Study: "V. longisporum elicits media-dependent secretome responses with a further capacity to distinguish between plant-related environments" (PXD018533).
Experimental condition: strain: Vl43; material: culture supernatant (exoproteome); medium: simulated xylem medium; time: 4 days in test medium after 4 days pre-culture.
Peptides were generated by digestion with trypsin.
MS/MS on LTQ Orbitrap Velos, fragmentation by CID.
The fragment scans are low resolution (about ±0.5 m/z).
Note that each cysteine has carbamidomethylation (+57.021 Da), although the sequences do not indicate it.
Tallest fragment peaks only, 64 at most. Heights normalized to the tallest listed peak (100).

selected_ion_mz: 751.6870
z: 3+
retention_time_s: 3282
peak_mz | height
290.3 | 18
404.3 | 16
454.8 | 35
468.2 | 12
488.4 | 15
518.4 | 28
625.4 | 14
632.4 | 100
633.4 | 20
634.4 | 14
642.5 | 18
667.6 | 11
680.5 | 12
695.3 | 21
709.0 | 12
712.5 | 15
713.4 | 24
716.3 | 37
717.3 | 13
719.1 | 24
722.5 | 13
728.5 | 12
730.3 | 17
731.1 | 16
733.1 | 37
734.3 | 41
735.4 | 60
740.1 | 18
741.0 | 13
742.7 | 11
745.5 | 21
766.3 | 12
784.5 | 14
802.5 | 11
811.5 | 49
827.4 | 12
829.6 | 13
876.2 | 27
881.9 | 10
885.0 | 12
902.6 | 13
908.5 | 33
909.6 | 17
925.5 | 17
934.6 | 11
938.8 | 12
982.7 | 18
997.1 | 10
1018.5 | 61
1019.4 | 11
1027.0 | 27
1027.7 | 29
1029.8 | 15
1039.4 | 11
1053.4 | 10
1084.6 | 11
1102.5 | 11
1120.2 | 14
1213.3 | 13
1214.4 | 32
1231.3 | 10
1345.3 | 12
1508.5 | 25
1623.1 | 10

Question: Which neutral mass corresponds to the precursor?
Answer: Computed: 2252.039 Da. Method: (m/z − 1.00728) × 3.

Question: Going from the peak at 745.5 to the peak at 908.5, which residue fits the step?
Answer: The residue mass of tyrosine (Y) is 163.1, which matches the gap of 163.0.

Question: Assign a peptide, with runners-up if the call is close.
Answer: SLDGLNLASVDEMYINNNDR (prob. 0.99)

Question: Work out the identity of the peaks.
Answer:
y2 290.3
y3 404.3
y4 518.4
y5 632.4
y6 745.5
y7 908.5
y7²⁺ 454.8
y8 1039.4
y10²⁺ 642.5
y12²⁺ 735.4
y14²⁺ 827.4
y18²⁺ 1027.0
b7 713.4
b8 784.5
b12 1214.4
b15²⁺ 811.5
b17²⁺ 925.5
b18²⁺ 982.7
b5-H2O 468.2
b15-H2O²⁺ 802.5
y5 iso1 633.4
y7 iso1 909.6

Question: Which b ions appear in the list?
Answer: b7, b8, b12, b15, b17 and b18.